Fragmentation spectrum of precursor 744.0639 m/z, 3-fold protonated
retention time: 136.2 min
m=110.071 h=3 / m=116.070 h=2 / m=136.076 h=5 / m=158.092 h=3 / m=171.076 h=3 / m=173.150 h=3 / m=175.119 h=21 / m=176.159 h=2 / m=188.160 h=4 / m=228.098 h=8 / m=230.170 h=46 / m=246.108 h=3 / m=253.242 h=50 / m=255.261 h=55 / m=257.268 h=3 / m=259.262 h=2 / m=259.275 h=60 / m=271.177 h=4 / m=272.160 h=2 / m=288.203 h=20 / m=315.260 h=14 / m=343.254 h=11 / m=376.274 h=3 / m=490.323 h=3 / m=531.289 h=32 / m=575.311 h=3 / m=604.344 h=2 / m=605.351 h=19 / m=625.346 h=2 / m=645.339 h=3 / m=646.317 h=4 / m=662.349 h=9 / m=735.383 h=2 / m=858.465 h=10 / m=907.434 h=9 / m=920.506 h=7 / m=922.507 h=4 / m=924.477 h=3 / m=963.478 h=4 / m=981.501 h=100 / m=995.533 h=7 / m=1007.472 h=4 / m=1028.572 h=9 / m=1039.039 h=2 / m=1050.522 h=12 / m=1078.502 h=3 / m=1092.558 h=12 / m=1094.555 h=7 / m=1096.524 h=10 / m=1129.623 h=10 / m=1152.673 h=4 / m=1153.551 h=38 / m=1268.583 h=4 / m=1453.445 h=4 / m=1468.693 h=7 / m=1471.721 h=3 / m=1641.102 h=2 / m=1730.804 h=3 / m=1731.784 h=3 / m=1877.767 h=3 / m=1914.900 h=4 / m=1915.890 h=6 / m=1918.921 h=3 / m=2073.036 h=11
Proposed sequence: (tmt)-IFDK(tmt)DGN(deam)GYVSASELR (firm, 99%)
Mods: a TMT 6/10/11-plex tag on the N-terminus, a TMT 6/10/11-plex tag on K4 and deamidation on N7
Chemical formula: C93[13C]8H158N22[15N]2O32
Precursor error: +0.7 ppm
Matched intensity: 47%
Backbone bonds with an ion: 13 of 15
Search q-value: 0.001
Marked peaks:
m=110.071 h=3 = n/a / m=116.070 h=2 = n/a / m=136.076 h=5 = imm(Y) / m=158.092 h=3 = y1-NH3 / m=171.076 h=3 = n/a / m=173.150 h=3 = n/a / m=175.119 h=21 = y1 / m=176.159 h=2 = n/a / m=188.160 h=4 = n/a / m=228.098 h=8 = SAS-H2O internal / m=230.170 h=46 = whole tag / m=246.108 h=3 = SAS internal / m=253.242 h=50 = n/a / m=255.261 h=55 = n/a / m=257.268 h=3 = n/a / m=259.262 h=2 = n/a / m=259.275 h=60 = n/a / m=271.177 h=4 = y2-NH3 / m=272.160 h=2 = n/a / m=288.203 h=20 = y2 / m=315.260 h=14 = a1 / m=343.254 h=11 = b1 / m=376.274 h=3 = n/a / m=490.323 h=3 = b2 / m=531.289 h=32 = n/a / m=575.311 h=3 = y5 / m=604.344 h=2 = n/a / m=605.351 h=19 = b3 / m=625.346 h=2 = b7^2 / m=645.339 h=3 = b8-NH3^2 / m=646.317 h=4 = n/a / m=662.349 h=9 = y6 / m=735.383 h=2 = b9^2 / m=858.465 h=10 = n/a / m=907.434 h=9 = n/a / m=920.506 h=7 = n/a / m=922.507 h=4 = n/a / m=924.477 h=3 = y8 / m=963.478 h=4 = y9-H2O / m=981.501 h=100 = y9 / m=995.533 h=7 = n/a / m=1007.472 h=4 = n/a / m=1028.572 h=9 = n/a / m=1039.039 h=2 = n/a / m=1050.522 h=12 = n/a / m=1078.502 h=3 = n/a / m=1092.558 h=12 = n/a / m=1094.555 h=7 = n/a / m=1096.524 h=10 = y10 / m=1129.623 h=10 = n/a / m=1152.673 h=4 = n/a / m=1153.551 h=38 = y11 / m=1268.583 h=4 = y12 / m=1453.445 h=4 = n/a / m=1468.693 h=7 = n/a / m=1471.721 h=3 = n/a / m=1641.102 h=2 = n/a / m=1730.804 h=3 = n/a / m=1731.784 h=3 = n/a / m=1877.767 h=3 = n/a / m=1914.900 h=4 = n/a / m=1915.890 h=6 = n/a / m=1918.921 h=3 = n/a / m=2073.036 h=11 = n/a

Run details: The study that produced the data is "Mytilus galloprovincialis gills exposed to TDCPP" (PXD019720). The sample comes from Mytilus galloprovincialis. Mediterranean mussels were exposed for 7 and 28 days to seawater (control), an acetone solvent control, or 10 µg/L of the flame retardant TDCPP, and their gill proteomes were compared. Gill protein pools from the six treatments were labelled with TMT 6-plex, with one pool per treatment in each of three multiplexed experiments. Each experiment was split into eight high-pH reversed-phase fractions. Experimental condition: run type: fraction series; material: gills; mixed conditions: control, solvent control (acetone) and TDCPP 10 µg/L at 7 and 28 days; extract: high pH reversed-phase peptide fraction; fraction: fraction 4. Digestion enzyme: trypsin. Acquisition was done on LTQ Orbitrap Elite.